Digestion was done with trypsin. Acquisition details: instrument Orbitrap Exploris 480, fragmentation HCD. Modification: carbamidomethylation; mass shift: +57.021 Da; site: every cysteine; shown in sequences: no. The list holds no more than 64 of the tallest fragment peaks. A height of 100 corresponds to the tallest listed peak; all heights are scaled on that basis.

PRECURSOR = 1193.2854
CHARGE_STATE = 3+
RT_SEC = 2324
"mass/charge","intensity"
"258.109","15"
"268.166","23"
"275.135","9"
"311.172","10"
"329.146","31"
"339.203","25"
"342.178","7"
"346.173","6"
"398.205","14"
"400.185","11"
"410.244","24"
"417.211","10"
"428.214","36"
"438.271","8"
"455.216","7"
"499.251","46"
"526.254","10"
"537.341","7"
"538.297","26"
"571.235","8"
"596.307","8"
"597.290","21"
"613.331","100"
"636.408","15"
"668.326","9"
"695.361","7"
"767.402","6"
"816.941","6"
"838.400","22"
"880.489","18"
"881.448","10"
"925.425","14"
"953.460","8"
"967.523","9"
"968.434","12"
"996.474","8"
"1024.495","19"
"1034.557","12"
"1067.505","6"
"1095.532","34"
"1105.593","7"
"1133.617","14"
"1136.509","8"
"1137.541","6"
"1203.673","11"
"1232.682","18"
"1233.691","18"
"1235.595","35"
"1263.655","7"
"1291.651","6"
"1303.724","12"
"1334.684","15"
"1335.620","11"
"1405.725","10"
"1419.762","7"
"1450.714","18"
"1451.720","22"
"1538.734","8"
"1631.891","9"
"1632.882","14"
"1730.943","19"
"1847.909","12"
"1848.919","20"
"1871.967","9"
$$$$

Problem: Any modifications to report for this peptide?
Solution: No, nothing to report.

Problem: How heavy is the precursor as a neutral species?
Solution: The expression (m/z − 1.00728) × 3 evaluates to 3576.834 Da.

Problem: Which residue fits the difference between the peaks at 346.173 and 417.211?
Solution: Delta = 71.038; match: alanine (A) (residue mass 71.037).

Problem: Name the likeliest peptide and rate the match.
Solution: DAAAVAPVEEAAPVLQVVPAAASPEAGESPAVPVAAAQG
ID confidence: high

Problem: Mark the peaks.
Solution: 275.135 y3, 346.173 y4, 417.211 y5, 613.331 y7, 880.489 y10, 967.523 y11, 1450.714 y16, 1847.909 y21, 258.109 b3, 329.146 b4, 428.214 b5, 499.251 b6, 596.307 b7, 953.460 b10, 1024.495 b11, 1095.532 b12, 1291.651 b14, 1730.943 b18, 400.185 y5-NH3, 1263.655 a14, 268.166 int(VAP), 311.172 int(PAAA), 339.203 int(AVAP), 342.178 int(AAAQ), 398.205 int(PAAAS), 438.271 int(PVLQ), 455.216 int(PVEE), 526.254 int(PVEEA), 537.341 int(PVLQV), 538.297 int(PVAAAQ), 571.235 int(PEAGES), 597.290 int(PVEEAA), 636.408 int(PVLQVV), 1451.720 y16 isotope, 1848.919 y21 isotope

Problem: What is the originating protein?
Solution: Uncharacterized protein (MXAN_5324, Q1D1J9), residues 94 to 132.

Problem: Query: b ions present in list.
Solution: b3, b4, b5, b6, b7, b10, b11, b12, b14 and b18.